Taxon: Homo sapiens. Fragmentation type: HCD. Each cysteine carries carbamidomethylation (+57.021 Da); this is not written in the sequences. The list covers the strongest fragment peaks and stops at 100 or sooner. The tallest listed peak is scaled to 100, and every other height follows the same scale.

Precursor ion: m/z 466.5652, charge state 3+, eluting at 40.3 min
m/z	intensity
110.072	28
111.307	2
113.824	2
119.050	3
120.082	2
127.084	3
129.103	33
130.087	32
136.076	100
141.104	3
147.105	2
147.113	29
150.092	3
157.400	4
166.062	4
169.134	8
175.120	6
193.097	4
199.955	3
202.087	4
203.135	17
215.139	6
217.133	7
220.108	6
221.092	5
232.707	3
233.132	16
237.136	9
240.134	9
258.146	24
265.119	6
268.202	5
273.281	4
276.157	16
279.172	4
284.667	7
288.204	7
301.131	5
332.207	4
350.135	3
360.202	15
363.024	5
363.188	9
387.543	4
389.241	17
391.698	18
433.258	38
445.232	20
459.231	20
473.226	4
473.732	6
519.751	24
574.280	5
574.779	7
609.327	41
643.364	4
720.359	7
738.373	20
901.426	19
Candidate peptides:
  M(ox)LVHYEGYLEK, 0.99
PTMs: oxidation on M1
Molecular formula: C64H96N14O19S
Calculated monoisotopic mass: 1396.6697 Da
Matched intensity: 68%
Observed mass: 1396.674 Da
Stretches of unproven order: M1-V3, G7-Y8
Ion assignments: imm(Y) at 136.076; y5 at 609.327; b4-CH4SO at 433.258; y1-H2O at 129.103; y1-NH3 at 130.087; y1 at 147.113; imm(H) at 110.072; y8^2+ at 519.751; y2-H2O at 258.146; y6 at 738.373; parent-CH4SO^3+ at 445.232; y7 at 901.426; y3 at 389.241; y2 at 276.157; a2 at 233.132; int VH at 237.136; y6-H2O at 720.359; int GY at 221.092; int HY at 301.131; int GY-CO at 193.097; int YEG at 350.135